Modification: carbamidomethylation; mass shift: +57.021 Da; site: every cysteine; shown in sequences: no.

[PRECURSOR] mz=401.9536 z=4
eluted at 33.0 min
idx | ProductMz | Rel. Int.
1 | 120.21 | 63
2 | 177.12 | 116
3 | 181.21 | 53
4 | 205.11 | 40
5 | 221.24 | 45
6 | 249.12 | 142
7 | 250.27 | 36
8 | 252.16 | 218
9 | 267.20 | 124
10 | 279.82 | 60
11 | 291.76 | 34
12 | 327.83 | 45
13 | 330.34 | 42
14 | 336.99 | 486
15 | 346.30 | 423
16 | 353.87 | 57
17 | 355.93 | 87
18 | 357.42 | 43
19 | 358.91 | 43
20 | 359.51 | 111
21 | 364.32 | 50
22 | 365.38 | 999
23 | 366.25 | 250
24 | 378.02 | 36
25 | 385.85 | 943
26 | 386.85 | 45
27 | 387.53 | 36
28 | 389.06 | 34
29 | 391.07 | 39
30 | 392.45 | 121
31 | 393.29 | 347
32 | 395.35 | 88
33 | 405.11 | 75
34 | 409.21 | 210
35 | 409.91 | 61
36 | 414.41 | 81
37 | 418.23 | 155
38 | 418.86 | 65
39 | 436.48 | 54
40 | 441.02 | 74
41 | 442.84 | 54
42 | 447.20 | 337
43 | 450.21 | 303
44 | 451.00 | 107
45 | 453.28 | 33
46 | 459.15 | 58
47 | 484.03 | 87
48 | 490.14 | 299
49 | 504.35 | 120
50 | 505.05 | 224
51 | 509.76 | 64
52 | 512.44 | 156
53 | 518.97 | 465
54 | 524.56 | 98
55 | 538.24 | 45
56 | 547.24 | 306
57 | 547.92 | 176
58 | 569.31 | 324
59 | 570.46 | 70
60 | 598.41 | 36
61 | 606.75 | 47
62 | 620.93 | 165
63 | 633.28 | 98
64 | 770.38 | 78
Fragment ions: [(181.21, "y1"), (252.16, "y2"), (365.38, "y3"), (512.44, "y4"), (569.31, "y5"), (353.87, "y6++"), (418.23, "y7++"), (524.56, "y9++"), (447.20, "y11+++"), (490.14, "y12+++"), (267.20, "b2"), (770.38, "b6"), (385.85, "b6++"), (450.21, "b7++"), (518.97, "b8++"), (346.30, "b8+++"), (547.24, "b9++"), (620.93, "b10++"), (414.41, "b10+++"), (249.12, "b2-H2O"), (120.21, "imm F"), (366.25, "y3 M+1"), (570.46, "y5 M+1")]
Hits:
#1 HEER[Label:13C(6)]PDEHGFIAR[Label:13C(6)] - confident
Error: -2.6 ppm; Cleavages seen: 10 of 12; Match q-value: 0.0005; Source protein: Heat shock protein beta-6 (Hspb6, Q5EBG6); Organism: Mus musculus; Neutral mass: 1603.785 Da

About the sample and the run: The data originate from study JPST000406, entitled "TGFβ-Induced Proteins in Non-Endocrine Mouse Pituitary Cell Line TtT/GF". Organism(s): Mus musculus. Experimental condition: strain: TtT/GF; material: cultured cells; silac mix: vehicle (light) and TGFβ (heavy); fraction: fraction 7. Digest: trypsin. The peptides were measured on LTQ Orbitrap. Low-resolution MS/MS; allow 0.5 m/z on fragment masses.